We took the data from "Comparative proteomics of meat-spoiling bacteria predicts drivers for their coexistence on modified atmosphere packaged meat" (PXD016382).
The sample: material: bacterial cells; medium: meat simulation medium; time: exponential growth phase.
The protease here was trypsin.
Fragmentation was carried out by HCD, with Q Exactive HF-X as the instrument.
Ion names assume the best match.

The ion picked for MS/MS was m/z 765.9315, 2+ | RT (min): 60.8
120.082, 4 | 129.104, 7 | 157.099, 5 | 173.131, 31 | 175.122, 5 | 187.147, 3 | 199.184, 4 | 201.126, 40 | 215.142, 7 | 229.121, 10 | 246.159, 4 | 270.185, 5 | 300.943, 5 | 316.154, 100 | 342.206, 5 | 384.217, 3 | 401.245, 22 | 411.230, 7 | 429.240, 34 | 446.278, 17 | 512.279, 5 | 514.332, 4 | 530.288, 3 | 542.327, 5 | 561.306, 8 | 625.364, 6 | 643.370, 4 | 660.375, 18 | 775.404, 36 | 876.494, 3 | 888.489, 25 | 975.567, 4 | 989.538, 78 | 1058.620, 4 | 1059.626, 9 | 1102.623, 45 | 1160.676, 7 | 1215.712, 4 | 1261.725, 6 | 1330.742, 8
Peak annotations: b3 = 316.154, y9 = 989.538, y10 = 1102.623, b2 = 201.126, y7 = 775.404, b4 = 429.240, a2 = 173.131, y8 = 888.489, a4 = 401.245, y6 = 660.375, y4 = 446.278, internal LD = 229.121, y12 = 1330.742, y5 = 561.306, b4-H2O = 411.230, internal IT = 215.142, b6-H2O = 625.364, b5 = 542.327, y1 = 175.122, internal LDI = 342.206, y11 = 1215.712, a5 = 514.332, y2 = 246.159, b6 = 643.370, internal IT-CO = 187.147
What it could be:
1) SLDIITLDVDSIAR: 99%
PTMs: none; Theoretical neutral mass: 1529.8301 Da; Error: +12.0 ppm; Intensity explained: 87%; Cleavages seen: 11 of 13; Precursor neutral mass: 1529.848 Da; Order not fixed by the main ion series: S1-L2, S11-I12